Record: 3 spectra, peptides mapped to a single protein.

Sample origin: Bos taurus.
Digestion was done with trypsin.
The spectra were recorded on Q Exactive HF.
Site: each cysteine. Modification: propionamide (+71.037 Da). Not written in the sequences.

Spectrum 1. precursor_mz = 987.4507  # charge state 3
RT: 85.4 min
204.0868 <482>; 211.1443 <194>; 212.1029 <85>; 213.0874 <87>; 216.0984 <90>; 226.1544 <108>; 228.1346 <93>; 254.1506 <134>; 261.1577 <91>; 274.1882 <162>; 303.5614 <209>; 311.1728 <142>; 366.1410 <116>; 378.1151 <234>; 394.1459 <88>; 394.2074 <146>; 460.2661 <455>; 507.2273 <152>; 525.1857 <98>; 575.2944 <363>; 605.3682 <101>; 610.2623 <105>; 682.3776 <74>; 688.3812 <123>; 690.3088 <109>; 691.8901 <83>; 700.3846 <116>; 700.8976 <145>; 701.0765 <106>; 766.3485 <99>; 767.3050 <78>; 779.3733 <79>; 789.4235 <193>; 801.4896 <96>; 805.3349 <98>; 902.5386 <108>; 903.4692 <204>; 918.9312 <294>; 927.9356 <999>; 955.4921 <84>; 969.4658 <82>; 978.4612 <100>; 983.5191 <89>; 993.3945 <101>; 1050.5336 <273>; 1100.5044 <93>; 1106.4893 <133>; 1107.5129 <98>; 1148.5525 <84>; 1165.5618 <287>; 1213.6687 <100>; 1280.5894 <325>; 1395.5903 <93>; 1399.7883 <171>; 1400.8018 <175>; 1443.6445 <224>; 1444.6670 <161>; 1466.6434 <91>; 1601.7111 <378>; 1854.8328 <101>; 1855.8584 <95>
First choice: MMDFLEEPIPGVGTYDDFNTIDWVR - 99%
Fragment matches: y2 +VR 274.19, y3 +W 460.27, y4 +D 575.29, y5 +I 688.38, y6 +T 789.42, y7 +N 903.47, y8 +F 1050.53, y9 +D 1165.56, y10 +D 1280.59, y11 +Y 1443.64, y13 +GT 1601.71, y16++ +PGV 927.94, b3 +MMD 378.12, b4 +F 525.19, b6 +LE 767.31, b8 +EP 993.39, b9 +I 1106.49, y9-NH3 1148.55, y16-H2O++ 918.93, internal PI 211.14, internal NT 216.10, internal PGV 254.15, internal FL 261.16, internal PGVG 311.17, internal MDF 394.15, internal MDFL 507.23

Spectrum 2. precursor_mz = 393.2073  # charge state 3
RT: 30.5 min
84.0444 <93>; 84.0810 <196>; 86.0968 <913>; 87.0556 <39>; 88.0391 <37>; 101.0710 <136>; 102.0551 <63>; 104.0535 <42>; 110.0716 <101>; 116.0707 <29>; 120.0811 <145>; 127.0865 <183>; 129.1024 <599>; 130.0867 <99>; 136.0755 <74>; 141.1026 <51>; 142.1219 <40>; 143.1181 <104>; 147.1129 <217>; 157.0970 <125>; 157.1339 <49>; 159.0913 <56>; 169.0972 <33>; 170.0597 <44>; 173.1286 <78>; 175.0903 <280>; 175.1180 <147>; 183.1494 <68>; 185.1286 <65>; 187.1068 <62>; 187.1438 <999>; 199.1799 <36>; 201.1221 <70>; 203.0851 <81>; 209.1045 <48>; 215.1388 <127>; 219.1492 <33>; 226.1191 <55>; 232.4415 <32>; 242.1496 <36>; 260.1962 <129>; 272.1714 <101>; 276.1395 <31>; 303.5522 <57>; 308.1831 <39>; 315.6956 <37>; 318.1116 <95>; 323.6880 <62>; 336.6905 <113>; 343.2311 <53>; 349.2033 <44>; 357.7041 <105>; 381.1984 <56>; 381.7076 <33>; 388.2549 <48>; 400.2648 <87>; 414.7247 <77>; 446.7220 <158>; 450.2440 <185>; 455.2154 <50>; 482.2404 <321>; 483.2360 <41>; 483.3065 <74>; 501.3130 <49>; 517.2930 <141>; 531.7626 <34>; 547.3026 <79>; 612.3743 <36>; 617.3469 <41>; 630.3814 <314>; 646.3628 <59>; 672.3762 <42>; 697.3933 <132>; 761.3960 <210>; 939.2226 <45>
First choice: TLAMDVM(+15.99)KPR - 99%
Fragment matches: y1 +R 175.12, y2 +P 272.17, y3 +K 400.26, y4 +M(+15.99) 547.30, y5 +V 646.36, y5++ 323.69, y6 +D 761.40, y6++ 381.20, y7++ +M 446.72, y8++ +A 482.24, b2 +TL 215.14, y4-CH4SO 483.31, y6-CH4SO 697.39, y6-CH4SO++ 349.20, y7-CH4SO++ 414.72, y8-CH4SO++ 450.24, a2 187.14, internal AMD 318.11, Imm-K-NH3 84.08, Imm-L/I 86.10, Imm-D 88.04, Imm-M 104.05

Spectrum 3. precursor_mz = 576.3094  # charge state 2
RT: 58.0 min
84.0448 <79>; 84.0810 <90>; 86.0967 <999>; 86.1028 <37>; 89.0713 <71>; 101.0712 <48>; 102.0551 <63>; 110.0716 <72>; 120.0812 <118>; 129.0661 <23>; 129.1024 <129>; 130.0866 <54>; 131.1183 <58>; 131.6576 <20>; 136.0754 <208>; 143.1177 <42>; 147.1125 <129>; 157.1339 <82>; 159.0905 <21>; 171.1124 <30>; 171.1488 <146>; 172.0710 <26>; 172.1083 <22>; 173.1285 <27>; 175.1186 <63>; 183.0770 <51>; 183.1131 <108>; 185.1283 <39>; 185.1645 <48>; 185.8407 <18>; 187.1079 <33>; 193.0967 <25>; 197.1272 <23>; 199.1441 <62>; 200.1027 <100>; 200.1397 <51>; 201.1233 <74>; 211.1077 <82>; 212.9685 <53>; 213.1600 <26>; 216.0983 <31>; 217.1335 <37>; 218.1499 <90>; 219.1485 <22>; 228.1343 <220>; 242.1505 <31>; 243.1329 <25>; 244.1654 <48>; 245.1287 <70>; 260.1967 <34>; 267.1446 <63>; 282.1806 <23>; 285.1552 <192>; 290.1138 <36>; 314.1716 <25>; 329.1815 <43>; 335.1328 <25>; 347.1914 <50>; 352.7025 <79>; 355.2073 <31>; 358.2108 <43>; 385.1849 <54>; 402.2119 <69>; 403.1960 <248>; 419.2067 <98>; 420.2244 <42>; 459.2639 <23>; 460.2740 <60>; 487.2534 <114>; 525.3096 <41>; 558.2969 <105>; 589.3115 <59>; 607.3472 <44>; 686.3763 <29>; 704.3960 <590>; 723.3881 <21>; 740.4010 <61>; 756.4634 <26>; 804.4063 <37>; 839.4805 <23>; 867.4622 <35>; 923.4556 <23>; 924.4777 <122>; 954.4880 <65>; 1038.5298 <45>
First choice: LNGYPFLEAK - 99%
Fragment matches: y1 +K 147.11, y2 +A 218.15, y3 +E 347.19, y4 +L 460.27, y5 +F 607.35, y6 +P 704.40, y6++ 352.70, y7 +Y 867.46, y8 +G 924.48, y9 +N 1038.53, b2 +LN 228.13, b3 +G 285.16, y1-H2O 129.10, y1-NH3 130.09, y2-NH3 201.12, y3-H2O 329.18, b2-NH3 211.11, b3-H2O 267.14, a2 200.14, internal NG 172.07, internal PF-CO 217.13, internal LE 243.13, internal PF 245.13, internal LEA 314.17, internal NGY 335.13, internal PFL 358.21, internal PFLE 487.25, Imm-E-H2O 84.04, Imm-K-NH3 84.08, Imm-L/I 86.10, Imm-E 102.06, Imm-F 120.08, Imm-Y 136.08
Probable second peptide in the scan: AIGLEDQVVSQGIPM(+15.99)R/3 at m/z 576.97, with y1 175.12, b2 185.13, b3 242.15, y3 419.21, y5 589.31, y7 804.41

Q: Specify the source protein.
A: Chloride channel protein (CLCN5, A0AAA9S256).

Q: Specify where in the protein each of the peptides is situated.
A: MMDFLEEPIPGVGTYDDFNTIDWVR (75-99), LNGYPFLEAK (639-648), TLAMDVMKPR (655-664).

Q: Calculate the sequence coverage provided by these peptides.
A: They cover 5% of the protein, 45 of its 821 residues.